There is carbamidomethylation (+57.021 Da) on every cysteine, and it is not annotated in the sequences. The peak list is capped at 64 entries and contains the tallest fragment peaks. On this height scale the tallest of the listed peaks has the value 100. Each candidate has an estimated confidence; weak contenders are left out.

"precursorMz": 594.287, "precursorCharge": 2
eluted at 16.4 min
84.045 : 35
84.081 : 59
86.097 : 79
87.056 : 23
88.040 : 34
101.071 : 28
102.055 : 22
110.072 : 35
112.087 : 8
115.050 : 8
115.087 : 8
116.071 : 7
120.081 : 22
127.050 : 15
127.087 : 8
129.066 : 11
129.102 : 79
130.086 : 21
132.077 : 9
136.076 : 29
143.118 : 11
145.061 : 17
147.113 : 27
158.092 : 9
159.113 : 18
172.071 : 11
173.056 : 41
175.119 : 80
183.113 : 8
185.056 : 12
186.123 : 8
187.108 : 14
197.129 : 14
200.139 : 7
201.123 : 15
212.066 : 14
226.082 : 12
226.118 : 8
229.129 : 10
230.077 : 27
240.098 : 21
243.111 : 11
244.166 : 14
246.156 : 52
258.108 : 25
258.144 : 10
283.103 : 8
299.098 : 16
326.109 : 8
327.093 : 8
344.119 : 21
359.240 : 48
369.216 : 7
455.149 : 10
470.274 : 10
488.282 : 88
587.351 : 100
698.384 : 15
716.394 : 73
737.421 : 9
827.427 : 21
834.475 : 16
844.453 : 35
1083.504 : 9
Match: DGGNQEVEIAR (prob. 0.99)
Modified residues: none
Molecular formula: C47H78N16O20
Intensity explained: 65%
Taxon: Homo sapiens
Neutral mass: 1186.559 Da
Residues the ladder does not order: D1-G2
Fragment assignments: y5 = 587.35 | y4 = 488.28 | y1 = 175.12 | imm L/I = 86.10 | y6 = 716.39 | y2 = 246.16 | y3 = 359.24 | b2 = 173.06 | imm E-H2O = 84.05 | y7 = 844.45 | a1 = 88.04 | imm Q = 101.07 | b3 = 230.08 | internal-QE = 258.11 | imm N = 87.06 | imm E = 102.06 | y7-NH3 = 827.43 | internal-QE-H2O = 240.10 | b4 = 344.12 | a2 = 145.06 | y6-H2O = 698.38 | b3-H2O = 212.07 | internal-NQ = 243.11 | internal-GN = 172.07 | y4-H2O = 470.27 | y2-NH3 = 229.13 | b5-NH3 = 455.15 | y1-NH3 = 158.09 | b4-NH3 = 327.09 | b4-H2O = 326.11 | imm R-NH3 = 112.09 | internal-GG = 115.05

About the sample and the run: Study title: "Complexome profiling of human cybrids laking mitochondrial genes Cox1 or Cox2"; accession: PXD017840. The biological material was derived from Homo sapiens. Proteins were subjected to digestion with trypsin. Data were collected with HCD fragmentation on Q Exactive.